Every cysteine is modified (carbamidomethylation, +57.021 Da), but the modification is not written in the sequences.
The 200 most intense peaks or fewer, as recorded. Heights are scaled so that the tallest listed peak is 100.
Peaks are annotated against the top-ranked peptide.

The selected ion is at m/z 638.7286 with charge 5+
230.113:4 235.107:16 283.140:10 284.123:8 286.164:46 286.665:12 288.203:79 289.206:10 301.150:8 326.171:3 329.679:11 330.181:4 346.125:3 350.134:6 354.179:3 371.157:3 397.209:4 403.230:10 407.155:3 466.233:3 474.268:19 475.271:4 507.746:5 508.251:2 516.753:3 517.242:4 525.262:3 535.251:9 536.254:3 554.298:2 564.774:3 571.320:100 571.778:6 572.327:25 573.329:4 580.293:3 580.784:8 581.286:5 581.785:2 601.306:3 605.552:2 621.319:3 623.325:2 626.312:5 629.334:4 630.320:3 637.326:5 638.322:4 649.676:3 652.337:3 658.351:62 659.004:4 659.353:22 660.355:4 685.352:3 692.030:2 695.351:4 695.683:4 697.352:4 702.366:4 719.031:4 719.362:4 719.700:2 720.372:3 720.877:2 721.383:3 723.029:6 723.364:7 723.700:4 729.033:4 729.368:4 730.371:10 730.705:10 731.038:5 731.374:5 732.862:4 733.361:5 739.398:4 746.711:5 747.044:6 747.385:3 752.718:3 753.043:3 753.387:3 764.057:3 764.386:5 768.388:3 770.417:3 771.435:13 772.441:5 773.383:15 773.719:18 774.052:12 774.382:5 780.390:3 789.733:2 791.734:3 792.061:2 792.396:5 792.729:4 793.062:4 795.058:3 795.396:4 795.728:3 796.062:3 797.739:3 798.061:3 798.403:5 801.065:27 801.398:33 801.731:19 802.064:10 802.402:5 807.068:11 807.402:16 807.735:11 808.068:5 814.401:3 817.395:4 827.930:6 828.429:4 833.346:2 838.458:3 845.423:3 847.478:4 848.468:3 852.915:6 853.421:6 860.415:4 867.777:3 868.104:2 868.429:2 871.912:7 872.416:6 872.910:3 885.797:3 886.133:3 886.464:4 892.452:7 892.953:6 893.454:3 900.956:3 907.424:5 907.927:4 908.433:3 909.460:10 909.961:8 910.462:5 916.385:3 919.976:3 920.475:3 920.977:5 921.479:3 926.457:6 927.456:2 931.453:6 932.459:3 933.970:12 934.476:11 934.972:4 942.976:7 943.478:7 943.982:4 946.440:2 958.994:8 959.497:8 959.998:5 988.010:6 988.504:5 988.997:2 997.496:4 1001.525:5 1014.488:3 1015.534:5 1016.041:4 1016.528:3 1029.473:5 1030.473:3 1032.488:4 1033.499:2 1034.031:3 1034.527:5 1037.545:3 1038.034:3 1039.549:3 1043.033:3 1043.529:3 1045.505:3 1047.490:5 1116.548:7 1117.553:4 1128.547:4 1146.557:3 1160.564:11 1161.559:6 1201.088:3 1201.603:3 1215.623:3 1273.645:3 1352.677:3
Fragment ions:
| m/z | ion |
|---|---|
| 230.113 | int. TQ |
| 235.107 | b2 |
| 284.123 | int. PAD |
| 286.164 | y5(2+) |
| 286.665 | y5(2+) M+1 |
| 288.203 | y2 |
| 289.206 | y2 M+1 |
| 301.150 | int. DGK |
| 326.171 | int. PVE |
| 329.679 | y6(2+) |
| 330.181 | y6(2+) M+1 |
| 346.125 | int. DET |
| 350.134 | b3 |
| 371.157 | int. SPAD |
| 397.209 | int. PVEA |
| 403.230 | y3 |
| 407.155 | b4 |
| 466.233 | b9(2+) |
| 474.268 | y4 |
| 475.271 | y4 M+1 |
| 507.746 | b10-H2O(2+) |
| 508.251 | b10-H2O(2+) M+1 |
| 516.753 | b10(2+) |
| 517.242 | b5-H2O |
| 535.251 | b5 |
| 536.254 | b5 M+1 |
| 554.298 | y5-NH3 |
| 571.320 | y5 |
| 571.778 | b11-H2O(2+) |
| 572.327 | y5 M+1 |
| 573.329 | y5 M+2 |
| 580.784 | b11(2+) |
| 581.286 | b11(2+) M+1 |
| 581.785 | b11(2+) M+2 |
| 626.312 | int. PVEATQ |
| 658.351 | y6 |
| 659.004 | b18(3+) |
| 659.353 | y6 M+1 |
| 660.355 | y6 M+2 |
| 692.030 | b19(3+) |
| 730.371 | b20(3+) |
| 730.705 | b20(3+) M+1 |
| 731.038 | b20(3+) M+2 |
| 731.374 | b20(3+) M+3 |
| 771.435 | y7 |
| 772.441 | y7 M+1 |
| 773.383 | b21(3+) |
| 773.719 | b21(3+) M+1 |
| 774.052 | b21(3+) M+2 |
| 774.382 | b21(3+) M+3 |
| 807.068 | b22(3+) |
| 807.402 | b22(3+) M+1 |
| 807.735 | b22(3+) M+2 |
| 808.068 | b22(3+) M+3 |
| 852.915 | y15(2+) |
| 853.421 | y15(2+) M+1 |
| 860.415 | b8 |
| 885.797 | y24(3+) |
| 886.133 | y24(3+) M+1 |
| 886.464 | y24(3+) M+2 |
| 900.956 | y16-NH3(2+) |
| 909.460 | y16(2+) |
| 909.961 | y16(2+) M+1 |
| 910.462 | y16(2+) M+2 |
| 931.453 | b9 |
| 932.459 | b9 M+1 |
| 958.994 | y17(2+) |
| 959.497 | y17(2+) M+1 |
| 959.998 | y17(2+) M+2 |
| 988.010 | b18(2+) |
| 988.504 | b18(2+) M+1 |
| 1001.525 | y9 |
| 1014.488 | b10-H2O |
| 1015.534 | y18(2+) |
| 1016.041 | y18(2+) M+1 |
| 1032.488 | b10 |
| 1033.499 | b10 M+1 |
| 1037.545 | b19(2+) |
| 1116.548 | y10 |
| 1117.553 | y10 M+1 |
| 1160.564 | b11 |
| 1161.559 | b11 M+1 |
| 1201.088 | b22-H2O(2+) |
| 1215.623 | y11 |
| 1273.645 | b12 |
| 1352.677 | y12 |
Shortlist: {"YADGKPVEATQIVLSHQHVDETLSPADIR": 0.99}
Calculated monoisotopic mass: 3188.6102 Da
Share of listed intensity explained: 62%
Bond coverage: 22 of 28
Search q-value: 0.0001
Neutral mass: 3188.607 Da

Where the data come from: The specimen is from Methylocystis hydrogenophila. The protease used was trypsin. Acquisition was done on Q Exactive.